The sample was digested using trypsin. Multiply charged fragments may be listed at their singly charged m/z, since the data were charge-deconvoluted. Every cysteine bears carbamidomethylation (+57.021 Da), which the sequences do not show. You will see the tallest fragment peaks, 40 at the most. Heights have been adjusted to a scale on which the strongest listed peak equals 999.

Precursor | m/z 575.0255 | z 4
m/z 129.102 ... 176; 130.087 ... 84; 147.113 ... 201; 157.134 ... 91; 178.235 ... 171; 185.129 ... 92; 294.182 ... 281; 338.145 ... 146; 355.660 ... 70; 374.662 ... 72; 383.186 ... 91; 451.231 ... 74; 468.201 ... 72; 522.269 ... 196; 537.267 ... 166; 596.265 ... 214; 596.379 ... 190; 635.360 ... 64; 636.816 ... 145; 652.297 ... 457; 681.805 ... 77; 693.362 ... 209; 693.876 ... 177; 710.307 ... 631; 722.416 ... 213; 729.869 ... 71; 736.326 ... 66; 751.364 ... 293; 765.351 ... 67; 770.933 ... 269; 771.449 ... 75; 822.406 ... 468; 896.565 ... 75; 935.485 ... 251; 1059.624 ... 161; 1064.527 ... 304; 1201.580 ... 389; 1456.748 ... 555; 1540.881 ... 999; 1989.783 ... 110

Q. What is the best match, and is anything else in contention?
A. AAHGMQNMALAHEIAVDQDFK (very strong, 99%)

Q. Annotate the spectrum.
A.
129.102  y1-H2O
130.087  y1-NH3
147.113  y1
157.134  int AL-CO
185.129  int AL
294.182  y2
338.145  int AHE
355.660  b7 2+
451.231  int LAHE
468.201  b5
537.267  y4
596.265  b6
636.816  y11 2+
652.297  y5
681.805  b13 2+
693.362  y12 2+
710.307  b7
751.364  y6
765.351  b15-NH3 2+
822.406  y7
935.485  y8
1064.527  y9
1201.580  y10
1456.748  y13

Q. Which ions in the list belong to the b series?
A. b5, b6, b7 and b13.

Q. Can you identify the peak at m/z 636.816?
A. The annotation at m/z 636.816 is y11 2+, which stands for the last 11 residues (AHEIAVDQDFK), charge 2+.